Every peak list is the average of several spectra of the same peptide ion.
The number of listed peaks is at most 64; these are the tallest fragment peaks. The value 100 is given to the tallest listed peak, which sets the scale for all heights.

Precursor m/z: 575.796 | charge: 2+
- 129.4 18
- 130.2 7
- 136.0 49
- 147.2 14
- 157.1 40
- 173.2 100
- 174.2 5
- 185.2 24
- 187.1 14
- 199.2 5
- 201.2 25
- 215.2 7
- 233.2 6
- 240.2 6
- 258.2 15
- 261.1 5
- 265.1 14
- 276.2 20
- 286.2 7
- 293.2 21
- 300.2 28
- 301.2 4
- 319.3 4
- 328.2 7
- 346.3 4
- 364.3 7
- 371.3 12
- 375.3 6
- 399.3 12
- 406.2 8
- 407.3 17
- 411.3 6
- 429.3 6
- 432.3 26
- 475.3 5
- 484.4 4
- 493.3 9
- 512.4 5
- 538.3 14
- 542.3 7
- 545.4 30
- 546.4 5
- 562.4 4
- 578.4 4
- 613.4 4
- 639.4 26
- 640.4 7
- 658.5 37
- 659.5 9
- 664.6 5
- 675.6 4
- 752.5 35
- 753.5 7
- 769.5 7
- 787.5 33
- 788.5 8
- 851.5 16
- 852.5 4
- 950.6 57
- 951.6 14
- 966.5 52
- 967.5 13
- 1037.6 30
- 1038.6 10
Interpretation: IADVLTMMEK (99%)
Modified residues: none
Chemical formula: C49H87N11O16S2
Intensity explained: 40%
Bonds covered: 9 of 9
Matched peaks: 966.5 (y8) | 157.1 (a2) | 752.5 (y6) | 1037.6 (y9) | 300.2 (b3) | 639.4 (y5) | 185.2 (b2) | 276.2 (y2) | 407.3 (y3) | 851.5 (y7) | 258.2 (y2-H2O) | 538.3 (y4) | 147.2 (y1) | 967.5 (y8 isotope) | 371.3 (a4) | 399.3 (b4) | 1038.6 (y9 isotope) | 753.5 (y6 isotope) | 640.4 (y5 isotope) | 512.4 (b5) | 613.4 (b6) | 852.5 (y7 isotope)

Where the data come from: The sample material stems from Zea mays. The fragmentation method was HCD. Low-resolution MS/MS; allow 0.5 m/z on fragment masses.